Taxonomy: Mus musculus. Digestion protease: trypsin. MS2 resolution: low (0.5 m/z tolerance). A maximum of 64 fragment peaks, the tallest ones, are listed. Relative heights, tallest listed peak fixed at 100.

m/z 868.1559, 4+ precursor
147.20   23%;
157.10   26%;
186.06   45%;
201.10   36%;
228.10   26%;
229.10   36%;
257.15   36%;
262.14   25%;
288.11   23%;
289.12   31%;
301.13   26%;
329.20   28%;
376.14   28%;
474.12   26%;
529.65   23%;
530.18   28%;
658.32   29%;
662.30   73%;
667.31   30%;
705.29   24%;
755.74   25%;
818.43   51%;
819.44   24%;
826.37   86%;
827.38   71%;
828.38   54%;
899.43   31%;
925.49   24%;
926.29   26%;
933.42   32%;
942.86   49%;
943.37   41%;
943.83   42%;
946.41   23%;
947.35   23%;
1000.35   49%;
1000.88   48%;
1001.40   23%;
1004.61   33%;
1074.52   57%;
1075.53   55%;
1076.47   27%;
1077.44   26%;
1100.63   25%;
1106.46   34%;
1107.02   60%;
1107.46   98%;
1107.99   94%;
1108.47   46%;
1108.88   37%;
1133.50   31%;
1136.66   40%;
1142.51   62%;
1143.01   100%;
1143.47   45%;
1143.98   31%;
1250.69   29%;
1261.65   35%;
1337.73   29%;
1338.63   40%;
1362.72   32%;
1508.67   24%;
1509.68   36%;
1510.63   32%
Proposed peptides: {"VKSTELC[Carbamidomethyl]AGQLAGGVDSC[Carbamidomethyl]QGDSGGPLVC[Carbamidomethyl]FEKDK": "90%"}
Molecular formula: C143H233N41O53S3
Monoisotopic mass: 3468.5960 Da
Mass error: -0.4 ppm
Share of listed intensity explained: 23%
Bonds covered: 12 of 32
Species: Mus musculus
Residues whose order the peaks leave open: V1-K2, S3-C7, A8-G9, L11-A12, G13-V15, S17-Q19, G20-L26, C28-K31
Assigned peaks:
m/z 147.20: y1
m/z 228.10: b2
m/z 262.14: y2
m/z 474.12: b9^2
m/z 658.32: b6 or b13^2
m/z 667.31: y18^3
m/z 818.43: b7
m/z 819.44: b7 13C
m/z 826.37: y6
m/z 925.49: y7
m/z 942.86: y17^2
m/z 946.41: b9
m/z 1000.35: y18^2
m/z 1074.52: b10
m/z 1106.46: y21^2
m/z 1508.67: y14